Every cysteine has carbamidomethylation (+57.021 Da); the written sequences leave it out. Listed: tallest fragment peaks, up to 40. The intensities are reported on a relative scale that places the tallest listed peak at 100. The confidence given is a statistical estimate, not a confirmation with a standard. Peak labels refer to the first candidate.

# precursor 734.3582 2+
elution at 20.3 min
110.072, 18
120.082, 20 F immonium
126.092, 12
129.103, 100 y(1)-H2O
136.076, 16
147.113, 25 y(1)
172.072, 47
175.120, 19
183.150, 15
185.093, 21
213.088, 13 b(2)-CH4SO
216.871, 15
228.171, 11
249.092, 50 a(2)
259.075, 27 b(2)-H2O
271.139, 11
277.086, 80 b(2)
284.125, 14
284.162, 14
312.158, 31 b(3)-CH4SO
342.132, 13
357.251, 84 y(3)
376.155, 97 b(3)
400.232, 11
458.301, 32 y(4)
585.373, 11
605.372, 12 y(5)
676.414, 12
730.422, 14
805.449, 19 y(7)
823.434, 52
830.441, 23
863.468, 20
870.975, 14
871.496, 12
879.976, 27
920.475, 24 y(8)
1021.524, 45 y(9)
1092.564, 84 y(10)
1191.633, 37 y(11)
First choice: M[+15.9949]EVATDEAFTPIK - 99%
PTMs: oxidation on M1 | Molecular formula: C64H102N14O23S | Theoretical neutral mass: 1466.6963 Da | Intensity explained: 65% | Measured neutral mass: 1466.702 Da

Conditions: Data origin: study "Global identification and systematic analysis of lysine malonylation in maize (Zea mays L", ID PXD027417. Organism: Zea mays. Qualitative survey of lysine malonylation in maize young leaves. Leaf protein pooled from three plants was digested, fractionated and enriched with an anti-malonyllysine antibody, then analysed by LC-MS/MS to map malonylation sites; there is no comparison between conditions. Urea extraction of leaf protein, TCA precipitation, trypsin digestion, high-pH reversed-phase fractionation, anti-malonyllysine antibody enrichment; EASY-nLC 1000 nanoLC with Q Exactive Plus, data-dependent MS/MS. The sample: strain: Qingnong-11; material: young leaves; time: four-leaf stage; setting: greenhouse, 25 °C; extract: anti-malonyllysine antibody enrichment of tryptic peptides. The protease here was trypsin. Spectra were recorded on Q Exactive Plus using HCD fragmentation.